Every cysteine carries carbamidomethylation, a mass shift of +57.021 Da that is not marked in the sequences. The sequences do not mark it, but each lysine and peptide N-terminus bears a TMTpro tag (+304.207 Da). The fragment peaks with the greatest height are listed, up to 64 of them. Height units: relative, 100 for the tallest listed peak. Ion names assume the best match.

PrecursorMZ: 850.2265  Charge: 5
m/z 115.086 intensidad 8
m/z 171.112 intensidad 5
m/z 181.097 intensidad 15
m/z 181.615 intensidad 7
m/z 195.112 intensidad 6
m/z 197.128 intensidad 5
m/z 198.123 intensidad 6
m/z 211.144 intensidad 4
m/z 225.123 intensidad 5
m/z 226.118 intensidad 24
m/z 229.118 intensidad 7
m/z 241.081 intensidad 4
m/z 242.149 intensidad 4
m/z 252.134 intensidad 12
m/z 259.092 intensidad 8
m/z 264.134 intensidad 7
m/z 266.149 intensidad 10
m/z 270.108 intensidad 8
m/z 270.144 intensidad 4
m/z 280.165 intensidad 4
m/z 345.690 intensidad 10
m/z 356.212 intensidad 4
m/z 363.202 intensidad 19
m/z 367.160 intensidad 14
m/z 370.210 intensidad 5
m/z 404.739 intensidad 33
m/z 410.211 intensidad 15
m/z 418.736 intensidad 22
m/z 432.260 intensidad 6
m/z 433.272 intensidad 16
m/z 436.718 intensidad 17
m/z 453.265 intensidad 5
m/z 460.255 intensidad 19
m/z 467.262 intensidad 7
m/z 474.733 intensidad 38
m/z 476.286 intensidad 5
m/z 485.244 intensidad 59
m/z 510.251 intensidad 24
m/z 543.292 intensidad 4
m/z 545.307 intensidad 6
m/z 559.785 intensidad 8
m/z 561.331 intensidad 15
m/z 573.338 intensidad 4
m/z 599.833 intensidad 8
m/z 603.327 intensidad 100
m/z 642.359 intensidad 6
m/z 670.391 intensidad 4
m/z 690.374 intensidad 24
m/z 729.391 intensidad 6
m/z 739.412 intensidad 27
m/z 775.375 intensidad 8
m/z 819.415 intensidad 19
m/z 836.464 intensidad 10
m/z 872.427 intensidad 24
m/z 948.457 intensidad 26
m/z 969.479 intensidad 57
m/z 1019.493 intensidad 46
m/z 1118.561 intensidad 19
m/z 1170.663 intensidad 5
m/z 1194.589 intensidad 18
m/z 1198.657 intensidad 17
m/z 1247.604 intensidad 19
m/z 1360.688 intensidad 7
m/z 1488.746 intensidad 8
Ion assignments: 603.327 y5 | 775.375 y7 +GD | 872.427 y8 +P | 436.718 y8++ | 969.479 y9 +P | 485.244 y9++ | 1194.589 y11 +PQ | 433.272 b1 +Q | 561.331 b2 +Q | 690.374 b3 +E | 819.415 b4 +E | 948.457 b5 +E | 1019.493 b6 +A | 1118.561 b7 +V | 1247.604 b8 +E | 1360.688 b9 +L | 1488.746 b10 +Q | 171.112 int(AV) | 195.112 int(PP) | 198.123 int(QP-CO) | 211.144 int(PL) | 226.118 int(QP) | 229.118 int(VE) | 241.081 int(EE-H2O) | 242.149 int(LQ) | 252.134 int(PPG) | 259.092 int(EE) | 266.149 int(PPA) | 270.108 int(PGD) | 270.144 int(APT) | 363.202 int(PPPA) | 367.160 int(PPGD) | 460.255 int(PPPPA) | 476.286 int(PPAPL) | 573.338 int(PPPAPL)
ID: QQEEEAVELQPPPPAPLS(ph)PPPPAPTAPQPPGDPLMSR
Confidence: more likely than not
Runners-up: QQEEEAVELQPPPPAPLSPPPPAPT(ph)APQPPGDPLMSR [less likely]
Protein match: Phostensin (PPP1R18, Q6NYC8)
Position in protein: 415-451
Organism: Homo sapiens
Measured neutral mass: 4246.096 Da

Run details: In terms of species, the sample is from Homo sapiens. Experimental condition: strain: RPE1; material: cells; tmt mix: wild type and Cdh1 mutant, barasertib and untreated. Proteolytic enzyme: trypsin. The mass spectrometer used was Orbitrap Eclipse, with HCD as the fragmentation method.